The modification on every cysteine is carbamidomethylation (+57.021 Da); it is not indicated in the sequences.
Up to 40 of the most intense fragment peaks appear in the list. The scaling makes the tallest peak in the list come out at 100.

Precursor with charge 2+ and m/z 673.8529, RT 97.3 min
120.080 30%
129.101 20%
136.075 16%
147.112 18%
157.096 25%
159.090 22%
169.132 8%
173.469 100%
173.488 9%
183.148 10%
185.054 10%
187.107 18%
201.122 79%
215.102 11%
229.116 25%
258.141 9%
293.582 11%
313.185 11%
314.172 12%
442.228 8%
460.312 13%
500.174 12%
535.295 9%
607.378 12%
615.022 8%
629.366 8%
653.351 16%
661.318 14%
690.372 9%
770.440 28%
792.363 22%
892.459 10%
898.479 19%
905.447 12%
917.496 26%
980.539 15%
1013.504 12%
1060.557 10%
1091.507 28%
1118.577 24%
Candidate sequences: {"DLSNFYFSIIK": 0.99}
Modifications: none | Formula: C65H95N13O18 | Precursor mass error: -0.4 ppm | Intensity explained: 38% | Cleavages seen: 6 of 10 | Observed mass: 1345.691 Da
Identified fragments: 120.08 -> imm(F), 129.10 -> y1-H2O, 136.08 -> imm(Y), 147.11 -> y1, 201.12 -> a2, 229.12 -> b2, 460.31 -> y4, 607.38 -> y5, 770.44 -> y6, 917.50 -> y7, 1118.58 -> y9

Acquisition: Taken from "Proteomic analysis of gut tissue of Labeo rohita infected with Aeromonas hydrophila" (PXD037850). organism=Labeo rohita. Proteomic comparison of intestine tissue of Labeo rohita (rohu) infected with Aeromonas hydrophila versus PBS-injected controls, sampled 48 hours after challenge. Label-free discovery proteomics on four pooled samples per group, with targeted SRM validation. Recorded for this sample: material: intestine tissue; treatment: vehicle (PBS injection); time: 48 hours post infection. Proteolytic enzyme: trypsin. Acquisition: HCD on Orbitrap Fusion.